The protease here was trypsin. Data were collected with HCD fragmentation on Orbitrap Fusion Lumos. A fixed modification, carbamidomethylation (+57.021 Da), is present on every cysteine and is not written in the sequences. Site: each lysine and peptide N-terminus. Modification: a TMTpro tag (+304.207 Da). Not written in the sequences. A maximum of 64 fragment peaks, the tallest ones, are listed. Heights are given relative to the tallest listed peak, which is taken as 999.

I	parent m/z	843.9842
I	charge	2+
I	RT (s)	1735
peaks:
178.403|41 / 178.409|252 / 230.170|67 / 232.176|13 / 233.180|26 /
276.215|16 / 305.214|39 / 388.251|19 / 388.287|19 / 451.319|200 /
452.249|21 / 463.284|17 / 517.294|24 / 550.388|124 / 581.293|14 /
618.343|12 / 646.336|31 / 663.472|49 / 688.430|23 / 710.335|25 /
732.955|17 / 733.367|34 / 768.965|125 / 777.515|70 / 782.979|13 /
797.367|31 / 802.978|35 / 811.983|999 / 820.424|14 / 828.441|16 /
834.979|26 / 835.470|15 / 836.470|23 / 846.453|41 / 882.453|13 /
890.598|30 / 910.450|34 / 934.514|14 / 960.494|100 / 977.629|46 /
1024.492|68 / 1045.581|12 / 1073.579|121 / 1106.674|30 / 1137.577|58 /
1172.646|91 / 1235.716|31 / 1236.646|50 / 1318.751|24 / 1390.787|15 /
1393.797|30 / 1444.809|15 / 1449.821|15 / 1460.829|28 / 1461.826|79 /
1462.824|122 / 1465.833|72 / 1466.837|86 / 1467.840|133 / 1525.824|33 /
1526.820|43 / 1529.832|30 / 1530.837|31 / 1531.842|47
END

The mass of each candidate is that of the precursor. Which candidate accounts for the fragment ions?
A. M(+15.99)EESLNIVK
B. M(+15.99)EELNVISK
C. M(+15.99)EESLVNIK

A, M(+15.99)EESLNIVK. Compare the matched b and y ions: 16 for A, 8 for B and 12 for C.

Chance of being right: 99%
Interpreted peaks: y_1 at 451.319 | y_2 at 550.388 | y_3 at 663.472 | y_4 at 777.515 | y_5 at 890.598 | y_6 at 977.629 | y_7 at 1106.674 | y_8 at 1235.716 | b_1 at 452.249 | b_2 at 581.293 | b_3 at 710.335 | b_4 at 797.367 | b_5 at 910.450 | b_6 at 1024.492 | b_7 at 1137.577 | b_8 at 1236.646 | b_2-CH4SO at 517.294 | b_3-CH4SO at 646.336 | b_4-CH4SO at 733.367 | b_5-CH4SO at 846.453 | b_6-CH4SO at 960.494 | b_7-CH4SO at 1073.579 | b_8-CH4SO at 1172.646 | a_5 at 882.453 | prec-CH4SO++ at 811.983 | prec-H2O++ at 834.979 | prec-NH3++ at 835.470 | cleaved tag at 305.214